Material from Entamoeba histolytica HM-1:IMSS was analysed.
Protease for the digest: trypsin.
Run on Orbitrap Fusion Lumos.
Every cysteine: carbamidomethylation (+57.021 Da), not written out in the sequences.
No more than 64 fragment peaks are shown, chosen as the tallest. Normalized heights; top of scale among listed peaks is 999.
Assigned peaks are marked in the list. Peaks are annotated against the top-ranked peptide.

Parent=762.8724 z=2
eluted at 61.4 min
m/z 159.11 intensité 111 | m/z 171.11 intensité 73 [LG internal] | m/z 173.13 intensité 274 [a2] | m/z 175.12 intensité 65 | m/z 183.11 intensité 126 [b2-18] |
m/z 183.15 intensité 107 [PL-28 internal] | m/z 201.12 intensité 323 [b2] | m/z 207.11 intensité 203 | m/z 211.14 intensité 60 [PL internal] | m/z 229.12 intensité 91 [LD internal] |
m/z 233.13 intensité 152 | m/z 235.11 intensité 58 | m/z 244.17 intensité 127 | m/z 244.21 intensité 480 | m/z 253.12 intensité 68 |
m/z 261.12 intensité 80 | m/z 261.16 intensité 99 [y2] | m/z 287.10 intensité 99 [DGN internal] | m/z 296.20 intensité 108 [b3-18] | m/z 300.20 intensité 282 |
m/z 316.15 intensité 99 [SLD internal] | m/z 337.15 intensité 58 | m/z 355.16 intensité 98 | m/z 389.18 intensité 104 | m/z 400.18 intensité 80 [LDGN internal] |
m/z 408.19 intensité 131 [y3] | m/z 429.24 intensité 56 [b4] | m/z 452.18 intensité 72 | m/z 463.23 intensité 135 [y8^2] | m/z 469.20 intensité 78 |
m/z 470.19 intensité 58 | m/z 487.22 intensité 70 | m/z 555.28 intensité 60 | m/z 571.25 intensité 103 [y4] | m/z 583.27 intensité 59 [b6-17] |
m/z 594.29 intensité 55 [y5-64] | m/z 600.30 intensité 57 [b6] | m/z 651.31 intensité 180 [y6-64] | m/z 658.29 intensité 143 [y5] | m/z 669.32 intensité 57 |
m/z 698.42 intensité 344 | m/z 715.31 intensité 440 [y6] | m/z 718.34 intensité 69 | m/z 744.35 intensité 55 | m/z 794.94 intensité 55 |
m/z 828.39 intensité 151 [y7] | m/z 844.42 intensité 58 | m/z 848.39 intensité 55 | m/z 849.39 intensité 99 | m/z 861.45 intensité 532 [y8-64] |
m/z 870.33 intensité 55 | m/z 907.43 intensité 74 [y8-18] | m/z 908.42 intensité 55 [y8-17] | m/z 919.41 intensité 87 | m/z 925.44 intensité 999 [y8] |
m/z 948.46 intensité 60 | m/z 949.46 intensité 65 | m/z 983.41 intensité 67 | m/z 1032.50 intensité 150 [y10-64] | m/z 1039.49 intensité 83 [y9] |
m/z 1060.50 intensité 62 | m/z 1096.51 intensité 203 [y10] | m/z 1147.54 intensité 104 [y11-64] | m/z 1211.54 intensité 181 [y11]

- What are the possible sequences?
  1. LSLDGNPLGSYM[+15.9949]NK (almost certain)

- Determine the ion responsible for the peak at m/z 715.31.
  The peak at m/z 715.31 is y6: the last 6 residues (GSYMNK), charge 1+.

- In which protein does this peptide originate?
  Leucine-rich repeat containing protein (EHI_177990, C4M553), residues 800 to 813.

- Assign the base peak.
  m/z 925.44 represents y8, namely the last 8 residues (PLGSYMNK), charge 1+.